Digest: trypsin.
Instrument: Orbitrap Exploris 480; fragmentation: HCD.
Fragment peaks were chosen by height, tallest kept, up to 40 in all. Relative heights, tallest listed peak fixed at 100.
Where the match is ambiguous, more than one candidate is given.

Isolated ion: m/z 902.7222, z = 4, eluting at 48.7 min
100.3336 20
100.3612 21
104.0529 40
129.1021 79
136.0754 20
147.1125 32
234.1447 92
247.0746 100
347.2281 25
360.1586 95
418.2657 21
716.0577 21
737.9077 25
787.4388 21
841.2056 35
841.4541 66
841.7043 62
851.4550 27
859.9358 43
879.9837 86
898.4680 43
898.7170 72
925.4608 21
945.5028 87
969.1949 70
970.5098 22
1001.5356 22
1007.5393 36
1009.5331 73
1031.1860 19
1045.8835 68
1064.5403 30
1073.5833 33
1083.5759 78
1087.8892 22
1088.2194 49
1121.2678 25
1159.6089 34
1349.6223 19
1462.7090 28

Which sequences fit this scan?
MDILDDPVRMYLKQMGQVSLLTREEEVAISK
How sure: secure, 99%

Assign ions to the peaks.
- Imm-M, 104.0529
- y_1-H2O, 129.1021
- Imm-Y, 136.0754
- y_1, 147.1125
- y_2, 234.1447
- b_2, 247.0746
- y_3, 347.2281
- b_3, 360.1586
- y_4, 418.2657
- y_19+++, 716.0577
- y_13++, 737.9077
- y_14++, 787.4388
- y_29++++, 841.2056
- y_29++++ iso1, 841.4541
- y_29++++ iso2, 841.7043
- b_14++, 859.9358
- y_16++, 879.9837
- precursor-NH3++++, 898.4680
- precursor-NH3++++ iso1, 898.7170
- b_15++, 925.4608
- y_17++, 945.5028
- y_25+++, 969.1949
- y_26+++, 1007.5393
- y_18++, 1009.5331
- b_26+++, 1031.1860
- y_27+++, 1045.8835
- y_19++, 1073.5833
- y_28+++, 1083.5759
- b_28+++, 1087.8892
- b_28+++ iso1, 1088.2194
- y_29+++, 1121.2678
- y_30+++, 1159.6089
- b_11, 1349.6223
- b_12, 1462.7090